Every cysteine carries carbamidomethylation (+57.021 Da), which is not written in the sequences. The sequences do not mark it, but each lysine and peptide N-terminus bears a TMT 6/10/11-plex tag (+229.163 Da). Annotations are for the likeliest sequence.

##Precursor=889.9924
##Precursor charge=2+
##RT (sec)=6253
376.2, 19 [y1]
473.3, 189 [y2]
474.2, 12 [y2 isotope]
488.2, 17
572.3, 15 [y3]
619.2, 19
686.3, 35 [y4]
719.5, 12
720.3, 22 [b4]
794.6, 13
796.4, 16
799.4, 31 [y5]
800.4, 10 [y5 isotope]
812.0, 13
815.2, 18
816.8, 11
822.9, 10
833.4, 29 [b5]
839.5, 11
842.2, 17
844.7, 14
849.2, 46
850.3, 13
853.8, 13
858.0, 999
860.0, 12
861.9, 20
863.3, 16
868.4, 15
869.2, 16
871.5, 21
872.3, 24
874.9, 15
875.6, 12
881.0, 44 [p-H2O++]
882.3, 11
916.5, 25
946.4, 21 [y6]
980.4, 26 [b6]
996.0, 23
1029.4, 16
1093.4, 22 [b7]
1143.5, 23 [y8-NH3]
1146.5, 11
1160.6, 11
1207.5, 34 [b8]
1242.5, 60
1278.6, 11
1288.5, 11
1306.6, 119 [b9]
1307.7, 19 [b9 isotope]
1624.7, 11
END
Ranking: {"EEMTLM[Oxidation]LNVPK": "firm, 99%"}
Chemical formula: C72[13C]8H137N15[15N]2O23S2
Calculated monoisotopic mass: 1777.9724 Da
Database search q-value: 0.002
From protein: Unconventional myosin-Va (Myo5a, Q99104)
Protein positions: 1097-1107
Taxon: Mus musculus
Measured neutral mass: 1777.970 Da

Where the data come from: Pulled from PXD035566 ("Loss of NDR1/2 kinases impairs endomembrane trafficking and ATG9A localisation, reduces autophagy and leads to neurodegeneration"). The sample analysed here came from Mus musculus. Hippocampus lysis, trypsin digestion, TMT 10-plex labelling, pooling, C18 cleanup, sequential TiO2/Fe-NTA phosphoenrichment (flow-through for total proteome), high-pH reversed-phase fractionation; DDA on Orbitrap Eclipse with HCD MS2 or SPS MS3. Conditions of this sample: strain: C57BL/6J background; material: hippocampus; time: postnatal day 20; extract: total proteome (phospho-enrichment flow-through), high-pH reversed-phase fraction; tmt mix: 5 control and 5 Ndr1/2 double knockout hippocampi; fraction: high-pH fraction 4. The protease here was trypsin. The instrument was Orbitrap Eclipse, and the fragmentation method was CID. Fragment masses are of low resolution, good to about 0.5 m/z.